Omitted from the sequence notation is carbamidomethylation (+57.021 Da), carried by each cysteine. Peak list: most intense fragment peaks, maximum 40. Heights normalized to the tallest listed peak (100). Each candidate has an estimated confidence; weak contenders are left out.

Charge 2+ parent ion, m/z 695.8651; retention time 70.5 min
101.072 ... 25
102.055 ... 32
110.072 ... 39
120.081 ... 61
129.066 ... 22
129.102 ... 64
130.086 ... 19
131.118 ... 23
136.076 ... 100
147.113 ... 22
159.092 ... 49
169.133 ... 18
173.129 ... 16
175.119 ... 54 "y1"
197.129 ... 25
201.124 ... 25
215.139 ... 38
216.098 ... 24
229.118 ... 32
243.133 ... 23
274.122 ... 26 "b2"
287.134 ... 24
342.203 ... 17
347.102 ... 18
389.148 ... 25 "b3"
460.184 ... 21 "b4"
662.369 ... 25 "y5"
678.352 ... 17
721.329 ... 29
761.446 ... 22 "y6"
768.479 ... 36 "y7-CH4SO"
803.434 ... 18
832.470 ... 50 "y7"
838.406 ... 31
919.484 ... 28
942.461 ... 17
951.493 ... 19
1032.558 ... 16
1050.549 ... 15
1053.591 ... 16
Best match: LCDAVAVLLNM[+15.9949]R - 99%
Modifications: oxidation on M11
Chemical formula: C58H103N17O18S2
Calculated mass: 1389.7108 Da
Cleavages seen: 7 of 11
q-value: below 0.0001
Organism: Homo sapiens

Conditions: Organisms in this study: Homo sapiens and Mus musculus. The sample: strain: hiPSC-derived induced neurons; material: induced neurons; time: 3 weeks; extract: postsynaptic density fraction. The enzyme used for digestion was trypsin. Acquisition details: instrument Q Exactive, fragmentation HCD.